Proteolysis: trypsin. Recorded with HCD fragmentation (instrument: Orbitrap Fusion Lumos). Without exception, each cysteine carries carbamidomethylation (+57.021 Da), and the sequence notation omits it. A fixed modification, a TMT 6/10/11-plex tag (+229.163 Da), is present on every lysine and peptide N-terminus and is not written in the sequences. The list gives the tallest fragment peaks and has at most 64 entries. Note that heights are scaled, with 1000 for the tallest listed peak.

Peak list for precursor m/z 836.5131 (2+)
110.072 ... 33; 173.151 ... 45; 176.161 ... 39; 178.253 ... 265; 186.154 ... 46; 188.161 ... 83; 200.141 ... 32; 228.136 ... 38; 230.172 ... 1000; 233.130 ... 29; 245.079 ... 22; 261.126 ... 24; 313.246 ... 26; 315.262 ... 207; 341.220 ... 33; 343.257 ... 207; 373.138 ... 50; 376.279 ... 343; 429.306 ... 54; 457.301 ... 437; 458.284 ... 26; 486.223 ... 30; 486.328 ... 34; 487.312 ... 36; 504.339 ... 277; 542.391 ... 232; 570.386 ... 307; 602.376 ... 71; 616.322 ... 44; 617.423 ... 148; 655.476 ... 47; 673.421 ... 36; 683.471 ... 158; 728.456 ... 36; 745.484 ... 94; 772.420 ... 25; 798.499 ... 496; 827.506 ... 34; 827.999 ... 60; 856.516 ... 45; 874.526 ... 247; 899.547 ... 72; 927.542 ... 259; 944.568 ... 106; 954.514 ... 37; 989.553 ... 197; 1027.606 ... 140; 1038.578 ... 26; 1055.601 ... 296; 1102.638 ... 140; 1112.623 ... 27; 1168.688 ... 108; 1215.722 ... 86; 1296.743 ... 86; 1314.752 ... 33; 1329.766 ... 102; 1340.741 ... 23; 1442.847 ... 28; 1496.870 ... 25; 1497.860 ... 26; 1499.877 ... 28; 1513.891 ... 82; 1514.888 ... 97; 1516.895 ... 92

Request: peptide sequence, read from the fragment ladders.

The precursor's neutral mass is 1671.012 Da, given m/z 836.5131 and charge 2+.

y series (read from the C-terminus; start 19.018, water plus a proton):
y1 376.279: +357.261 = K(+229.16)
y2 504.339: +128.060 = Q
y3 617.423: +113.084 = L/I
y4 745.484: +128.061 = Q
y5 874.526: +129.042 = E
y6 989.553: +115.027 = D
y7 1102.638: +113.085 = L/I
y8 1215.722: +113.084 = L/I
y9 1329.766: +114.044 = N
Spacing between the final y ion and MH+: 342.25 = L/I with the terminal +229.16

Reading from the N-terminal end, the b series starts at a proton (1.007):
b1 343.257: +342.250 = L/I with the terminal +229.16
b2 457.301: +114.044 = N
b3 570.386: +113.085 = L/I
b4 683.471: +113.085 = L/I
b5 798.499: +115.028 = D
b6 927.542: +129.043 = E
b7 1055.601: +128.059 = Q
b8 1168.688: +113.087 = L/I
b9 1296.743: +128.055 = Q
What remains between the final b ion and the whole peptide (MH+, less water)? 357.27 = K(+229.16)

The peptide assignment is LNLLDEQIQK, for which the calculated mass is 1670.997 Da. These steps cannot tell L from I.

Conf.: 99%
Annotation: y1 = 376.28; y2 = 504.34; y3 = 617.42; y4 = 745.48; y5 = 874.53; y6 = 989.55; y7 = 1102.64; y8 = 1215.72; y9 = 1329.77; b1 = 343.26; b2 = 457.30; b3 = 570.39; b4 = 683.47; b5 = 798.50; b6 = 927.54; b7 = 1055.60; b8 = 1168.69; b9 = 1296.74; y2-H2O = 486.33; y2-NH3 = 487.31; y4-NH3 = 728.46; y5-H2O = 856.52; b7-NH3 = 1038.58; a1 = 315.26; a2 = 429.31; a3 = 542.39; a4 = 655.48; a6 = 899.55; a7 = 1027.61; precursor-H2O++ = 827.51; precursor-NH3++ = 828.00; NL-CO internal = 200.14; NL internal = 228.14; DE internal = 245.08; NLL internal = 341.22; DEQ internal = 373.14; LDEQ internal = 486.22; cleaved tag = 230.17